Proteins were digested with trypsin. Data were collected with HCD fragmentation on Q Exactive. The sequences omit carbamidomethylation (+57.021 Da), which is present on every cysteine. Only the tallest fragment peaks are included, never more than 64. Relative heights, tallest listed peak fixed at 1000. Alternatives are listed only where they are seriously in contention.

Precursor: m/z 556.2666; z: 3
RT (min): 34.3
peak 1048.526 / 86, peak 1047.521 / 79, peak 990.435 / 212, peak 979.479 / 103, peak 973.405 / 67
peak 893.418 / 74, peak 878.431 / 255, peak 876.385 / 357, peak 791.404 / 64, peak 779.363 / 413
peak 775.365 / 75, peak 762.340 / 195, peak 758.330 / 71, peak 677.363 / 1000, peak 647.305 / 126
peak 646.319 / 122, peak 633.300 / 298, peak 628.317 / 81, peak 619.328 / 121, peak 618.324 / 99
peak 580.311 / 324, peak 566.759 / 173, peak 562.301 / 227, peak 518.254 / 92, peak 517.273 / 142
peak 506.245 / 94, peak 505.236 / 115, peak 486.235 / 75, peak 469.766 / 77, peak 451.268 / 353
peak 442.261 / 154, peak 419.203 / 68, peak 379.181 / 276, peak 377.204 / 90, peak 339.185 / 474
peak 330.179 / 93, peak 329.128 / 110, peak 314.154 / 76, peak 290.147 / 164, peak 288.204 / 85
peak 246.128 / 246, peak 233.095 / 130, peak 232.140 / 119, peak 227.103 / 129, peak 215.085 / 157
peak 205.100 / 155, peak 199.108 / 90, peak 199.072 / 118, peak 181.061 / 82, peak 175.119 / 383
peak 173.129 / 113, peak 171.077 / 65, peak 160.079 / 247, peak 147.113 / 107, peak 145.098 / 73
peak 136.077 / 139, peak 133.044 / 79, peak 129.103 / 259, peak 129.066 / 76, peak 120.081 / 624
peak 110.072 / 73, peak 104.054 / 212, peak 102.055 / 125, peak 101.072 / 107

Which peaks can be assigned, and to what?
* 175.12 = y_1 +R
* 288.20 = y_2 +L
* 451.27 = y_3 +Y
* 580.31 = y_4 +E
* 677.36 = y_5 +P
* 339.19 = y_5++
* 791.40 = y_6 +N
* 419.20 = b_3 +FDR
* 633.30 = b_5 +VD
* 762.34 = b_6 +E
* 876.39 = b_7 +N
* 990.44 = b_8 +N
* 562.30 = y_4-H2O
* 330.18 = y_5-H2O++
* 973.41 = b_8-NH3
* 199.11 = internal PE-CO
* 227.10 = internal PE
* 486.24 = internal DRVD
* 102.06 = immonium E
* 120.08 = immonium F
* 136.08 = immonium Y

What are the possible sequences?
FDRVDENNPEYLR - 99%

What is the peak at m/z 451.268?
Assignment for m/z 451.268: y_3, i.e. the last 3 residues (YLR), charge 1+.

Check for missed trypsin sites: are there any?
The enzyme failed to cut after R3, giving a count of 1.